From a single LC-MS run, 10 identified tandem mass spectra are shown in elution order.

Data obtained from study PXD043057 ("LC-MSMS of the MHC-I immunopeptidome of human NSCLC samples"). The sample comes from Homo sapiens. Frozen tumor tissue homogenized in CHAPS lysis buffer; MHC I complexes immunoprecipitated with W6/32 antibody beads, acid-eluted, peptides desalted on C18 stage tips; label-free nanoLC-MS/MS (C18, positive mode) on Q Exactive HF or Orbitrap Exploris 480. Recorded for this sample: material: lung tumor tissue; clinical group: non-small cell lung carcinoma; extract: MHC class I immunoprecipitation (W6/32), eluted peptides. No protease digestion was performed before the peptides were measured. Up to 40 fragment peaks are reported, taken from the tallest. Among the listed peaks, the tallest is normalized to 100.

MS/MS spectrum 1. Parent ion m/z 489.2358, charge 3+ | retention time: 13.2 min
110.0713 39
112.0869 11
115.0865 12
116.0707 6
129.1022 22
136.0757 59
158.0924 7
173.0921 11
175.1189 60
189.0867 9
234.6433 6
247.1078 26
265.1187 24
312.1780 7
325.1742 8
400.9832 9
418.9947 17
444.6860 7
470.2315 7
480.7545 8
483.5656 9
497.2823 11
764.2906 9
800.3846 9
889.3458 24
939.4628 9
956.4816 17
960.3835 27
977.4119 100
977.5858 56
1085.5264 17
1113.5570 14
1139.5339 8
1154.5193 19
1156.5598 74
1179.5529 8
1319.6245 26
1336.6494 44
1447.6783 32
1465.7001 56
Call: EYAERGYERHR
Probability correct: 0.90
Runners-up: none
Elemental formula: C62H92N22O20 | Share of listed intensity explained: 52% | From protein: Pre-mRNA 3'-end-processing factor FIP1 (FIP1L1, Q6UN15) | Location: 509-519 | Measured neutral mass: 1464.686 Da
Peak annotations:
- 110.0713: imm. H
- 112.0869: imm. R-NH3
- 136.0757: imm. Y
- 158.0924: y1-NH3
- 175.1189: y1
- 234.6433: y3^2+
- 265.1187: a2
- 312.1780: y2
- 800.3846: y6-NH3
- 956.4816: y7-NH3
- 1085.5264: y8-NH3
- 1154.5193: b9
- 1156.5598: y9-NH3
- 1319.6245: y10-NH3
- 1336.6494: y10
- 1465.7001: prec

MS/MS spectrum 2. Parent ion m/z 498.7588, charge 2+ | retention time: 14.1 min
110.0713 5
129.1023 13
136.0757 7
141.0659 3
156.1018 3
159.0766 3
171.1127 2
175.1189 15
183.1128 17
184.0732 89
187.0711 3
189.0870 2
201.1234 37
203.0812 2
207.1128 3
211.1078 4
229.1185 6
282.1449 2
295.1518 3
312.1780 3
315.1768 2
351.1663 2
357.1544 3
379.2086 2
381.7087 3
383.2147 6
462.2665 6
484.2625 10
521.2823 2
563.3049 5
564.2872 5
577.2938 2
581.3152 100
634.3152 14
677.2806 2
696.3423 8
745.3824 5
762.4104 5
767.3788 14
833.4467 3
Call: YAKGDISSR
Probability correct: 0.90
Runners-up: none
Elemental formula: C42H69N13O15 | Share of listed intensity explained: 15% | From protein: Spectrin alpha chain, non-erythrocytic 1 (SPTAN1, Q13813) | Location: 1517-1525 | Measured neutral mass: 995.503 Da
Peak annotations:
- 136.0757: imm. Y
- 175.1189: y1
- 207.1128: a2
- 381.7087: y7^2+
- 462.2665: y4
- 577.2938: y5
- 634.3152: y6
- 745.3824: y7-NH3
- 762.4104: y7
- 833.4467: y8
Apparently also in the isolation window: EVADPTAHR (2+, m/z 498.25): b2 229.1185, y2 312.1780, y3 383.2147, y4 484.2625, y5 581.3152, y6 696.3423, y7 767.3788

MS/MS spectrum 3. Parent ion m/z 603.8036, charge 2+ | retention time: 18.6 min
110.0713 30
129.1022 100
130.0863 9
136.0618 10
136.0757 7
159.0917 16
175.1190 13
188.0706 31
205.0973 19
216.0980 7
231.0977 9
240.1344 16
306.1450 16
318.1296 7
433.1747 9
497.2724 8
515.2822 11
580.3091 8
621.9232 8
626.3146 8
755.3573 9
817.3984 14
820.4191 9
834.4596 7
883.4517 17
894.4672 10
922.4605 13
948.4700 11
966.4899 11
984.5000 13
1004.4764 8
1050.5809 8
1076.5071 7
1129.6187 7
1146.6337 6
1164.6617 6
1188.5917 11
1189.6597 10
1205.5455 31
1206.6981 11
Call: EEKKEEKTW
Probability correct: 0.99
Runners-up: none
Elemental formula: C53H83N13O19 | Share of listed intensity explained: 24% | From protein: Angiomotin-like protein 1 (AMOTL1, Q8IY63) | Location: 817-825 | Measured neutral mass: 1205.593 Da
Peak annotations:
- 159.0917: imm. W
- 205.0973: y1
- 231.0977: a2
- 306.1450: y2
- 497.2724: b4-H2O
- 515.2822: b4
- 626.3146: b5-H2O
- 755.3573: b6-H2O
- 820.4191: y6
- 883.4517: b7-H2O
- 984.5000: b8-H2O

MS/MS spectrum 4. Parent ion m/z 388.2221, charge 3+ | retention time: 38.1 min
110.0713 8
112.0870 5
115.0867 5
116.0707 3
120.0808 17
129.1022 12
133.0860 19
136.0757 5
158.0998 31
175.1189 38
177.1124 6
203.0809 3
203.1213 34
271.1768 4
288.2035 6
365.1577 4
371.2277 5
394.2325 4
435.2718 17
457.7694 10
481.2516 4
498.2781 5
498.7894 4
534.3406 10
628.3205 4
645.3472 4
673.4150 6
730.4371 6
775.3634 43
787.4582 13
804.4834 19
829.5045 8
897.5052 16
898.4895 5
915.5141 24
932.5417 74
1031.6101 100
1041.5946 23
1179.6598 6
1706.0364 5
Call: MVQNRVFLR
Probability correct: 0.99
Runners-up: none
Elemental formula: C51H87N17O12S | Share of listed intensity explained: 61% | From protein: Dedicator of cytokinesis protein 2 (DOCK2, Q92608) | Location: 994-1002 | Measured neutral mass: 1161.644 Da
Peak annotations:
- 112.0870: imm. R-NH3
- 120.0808: imm. F
- 175.1189: y1
- 203.1213: a2
- 271.1768: y2-NH3
- 288.2035: y2
- 394.2325: y6-NH3^2+
- 435.2718: y3
- 498.2781: int(VQNR)
- 534.3406: y4
- 673.4150: y5-NH3
- 787.4582: y6-NH3
- 804.4834: y6
- 915.5141: y7-NH3
- 932.5417: y7
- 1031.6101: y8

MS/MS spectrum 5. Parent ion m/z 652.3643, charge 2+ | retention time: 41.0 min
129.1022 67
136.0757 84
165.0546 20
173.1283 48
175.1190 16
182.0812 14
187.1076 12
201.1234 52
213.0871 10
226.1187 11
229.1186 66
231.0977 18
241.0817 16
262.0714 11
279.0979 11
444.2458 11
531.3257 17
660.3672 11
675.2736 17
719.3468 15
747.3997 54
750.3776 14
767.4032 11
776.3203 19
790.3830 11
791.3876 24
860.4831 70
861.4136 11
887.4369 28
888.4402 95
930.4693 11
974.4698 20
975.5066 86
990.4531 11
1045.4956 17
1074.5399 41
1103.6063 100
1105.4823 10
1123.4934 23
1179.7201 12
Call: TVKDLSELGSVR
Probability correct: 0.99
Runners-up: none
Elemental formula: C55H98N16O20 | Share of listed intensity explained: 39% | From protein: Plectin (PLEC, Q15149) | Location: 3474-3485 | Measured neutral mass: 1302.714 Da
Peak annotations:
- 173.1283: a2
- 175.1190: y1
- 201.1234: b2
- 444.2458: b4
- 531.3257: y5
- 660.3672: y6
- 747.3997: y7
- 860.4831: y8
- 975.5066: y9
- 1103.6063: y10
Apparently also in the isolation window: VEVSPATERQW (2+, m/z 651.33): b2 229.1186, y5 719.3468, y6 790.3830, y7 887.4369, y8 974.4698

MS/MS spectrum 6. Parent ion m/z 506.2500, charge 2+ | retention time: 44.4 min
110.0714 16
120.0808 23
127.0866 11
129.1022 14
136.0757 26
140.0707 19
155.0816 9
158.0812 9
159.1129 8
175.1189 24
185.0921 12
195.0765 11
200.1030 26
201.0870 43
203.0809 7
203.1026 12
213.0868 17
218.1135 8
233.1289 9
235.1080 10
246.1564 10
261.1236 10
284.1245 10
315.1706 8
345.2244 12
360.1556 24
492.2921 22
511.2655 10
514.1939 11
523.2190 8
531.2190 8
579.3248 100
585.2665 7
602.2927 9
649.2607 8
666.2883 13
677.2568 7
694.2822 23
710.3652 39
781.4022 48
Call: ETAMSFVAR
Probability correct: 0.99
Runners-up: none
Elemental formula: C43H70N12O14S | Share of listed intensity explained: 48% | From protein: Collagen alpha-3(VI) chain (COL6A3, P12111) | Location: 2488-2496 | Measured neutral mass: 1010.485 Da
Peak annotations:
- 120.0808: imm. F
- 175.1189: y1
- 203.1026: a2
- 213.0868: b2-H2O
- 235.1080: int(SF)
- 246.1564: y2
- 284.1245: b3-H2O
- 345.2244: y3
- 492.2921: y4
- 579.3248: y5
- 649.2607: b6-H2O
- 710.3652: y6
- 781.4022: y7

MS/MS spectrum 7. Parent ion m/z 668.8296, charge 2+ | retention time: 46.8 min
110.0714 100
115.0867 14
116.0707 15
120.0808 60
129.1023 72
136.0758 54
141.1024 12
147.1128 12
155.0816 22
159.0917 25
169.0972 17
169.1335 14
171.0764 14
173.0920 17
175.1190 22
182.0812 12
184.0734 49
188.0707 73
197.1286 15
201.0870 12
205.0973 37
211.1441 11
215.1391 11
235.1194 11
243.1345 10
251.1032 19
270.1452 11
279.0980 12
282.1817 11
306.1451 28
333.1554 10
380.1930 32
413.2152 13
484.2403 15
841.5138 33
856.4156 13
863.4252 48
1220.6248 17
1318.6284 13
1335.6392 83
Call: LEHPVTGEPATW
Probability correct: 0.90
Runners-up: none
Elemental formula: C61H89N15O19 | Share of listed intensity explained: 30% | From protein: V-type proton ATPase 116 kDa subunit a 3 (TCIRG1, Q13488) | Location: 205-216 | Measured neutral mass: 1335.645 Da
Peak annotations:
- 110.0714: imm. H
- 159.0917: imm. W
- 205.0973: y1
- 215.1391: a2
- 243.1345: b2
- 270.1452: int(PAT)
- 306.1451: y2
- 380.1930: b3
- 484.2403: int(PVTGE)
- 863.4252: b8

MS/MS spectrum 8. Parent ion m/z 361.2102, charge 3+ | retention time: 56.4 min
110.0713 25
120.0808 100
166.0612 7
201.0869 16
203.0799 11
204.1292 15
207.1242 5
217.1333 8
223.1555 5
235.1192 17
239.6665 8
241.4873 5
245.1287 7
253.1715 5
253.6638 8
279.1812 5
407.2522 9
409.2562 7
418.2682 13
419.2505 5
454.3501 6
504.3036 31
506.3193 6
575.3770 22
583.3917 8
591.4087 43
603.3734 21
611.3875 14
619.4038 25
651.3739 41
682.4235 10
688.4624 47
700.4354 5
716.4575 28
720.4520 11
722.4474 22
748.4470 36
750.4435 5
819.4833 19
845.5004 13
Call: FPHLRVLEA
Probability correct: 0.99
Runners-up: none
Elemental formula: C51H80N14O12 | Share of listed intensity explained: 52% | From protein: Peroxisomal N(1)-acetyl-spermine/spermidine oxidase (PAOX, Q6QHF9) | Location: 38-46 | Measured neutral mass: 1080.609 Da
Peak annotations:
- 110.0713: imm. H
- 120.0808: imm. F
- 201.0869: y2-H2O
- 217.1333: a2
- 245.1287: b2
- 407.2522: int(HLR)
- 419.2505: y7^2+
- 504.3036: int(PHLR)
- 506.3193: int(HLRV)
- 603.3734: int(PHLRV)
- 651.3739: b5
- 682.4235: y6-H2O
- 700.4354: y6
- 716.4575: int(PHLRVL)
- 722.4474: a6
- 750.4435: b6
- 819.4833: y7-H2O

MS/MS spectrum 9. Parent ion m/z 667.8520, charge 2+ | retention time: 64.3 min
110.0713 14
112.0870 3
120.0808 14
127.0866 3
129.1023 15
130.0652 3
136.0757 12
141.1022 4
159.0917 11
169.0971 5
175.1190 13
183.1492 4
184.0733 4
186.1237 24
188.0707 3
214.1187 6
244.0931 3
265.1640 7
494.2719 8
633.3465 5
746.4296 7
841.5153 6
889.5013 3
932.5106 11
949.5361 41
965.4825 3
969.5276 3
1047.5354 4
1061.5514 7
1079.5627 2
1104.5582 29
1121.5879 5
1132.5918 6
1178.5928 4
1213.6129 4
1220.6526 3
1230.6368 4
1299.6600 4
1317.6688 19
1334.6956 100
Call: NVGDWLRGVYR
Probability correct: 0.99
Runners-up: none
Elemental formula: C60H91N19O16 | Share of listed intensity explained: 66% | From protein: Mitochondrial import receptor subunit TOM6 homolog (TOMM6, Q96B49) | Location: 23-33 | Measured neutral mass: 1333.689 Da
Peak annotations:
- 112.0870: imm. R-NH3
- 136.0757: imm. Y
- 159.0917: imm. W
- 175.1190: y1
- 186.1237: a2
- 214.1187: b2
- 494.2719: y4
- 633.3465: y5-NH3
- 746.4296: y6-NH3
- 932.5106: y7-NH3
- 949.5361: y7
- 1047.5354: y8-NH3
- 1104.5582: y9-NH3
- 1121.5879: y9
- 1220.6526: y10
- 1334.6956: prec

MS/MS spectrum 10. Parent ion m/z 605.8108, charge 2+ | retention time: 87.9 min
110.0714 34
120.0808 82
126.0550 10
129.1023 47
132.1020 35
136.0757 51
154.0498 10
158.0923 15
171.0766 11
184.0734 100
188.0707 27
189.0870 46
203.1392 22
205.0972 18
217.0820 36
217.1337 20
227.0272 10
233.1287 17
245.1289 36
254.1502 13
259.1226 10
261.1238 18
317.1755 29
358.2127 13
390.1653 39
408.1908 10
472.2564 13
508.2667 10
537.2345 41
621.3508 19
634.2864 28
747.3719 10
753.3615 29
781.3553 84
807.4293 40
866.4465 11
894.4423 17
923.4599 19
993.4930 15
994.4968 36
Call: FPYEPFLNAL
Probability correct: 0.99
Runners-up: none
Elemental formula: C61H83N11O15 | Share of listed intensity explained: 48% | From protein: Ubiquitin-protein ligase E3C (UBE3C, Q15386) | Location: 292-301 | Measured neutral mass: 1209.607 Da
Peak annotations:
- 120.0808: imm. F
- 132.1020: y1
- 136.0757: imm. Y
- 203.1392: y2
- 217.1337: a2
- 245.1289: b2
- 358.2127: int(PFL)
- 390.1653: int(PYE)
- 408.1908: b3
- 472.2564: int(PFLN)
- 537.2345: b4
- 634.2864: b5
- 747.3719: int(PYEPFL)
- 753.3615: a6
- 781.3553: b6
- 866.4465: a7
- 894.4423: b7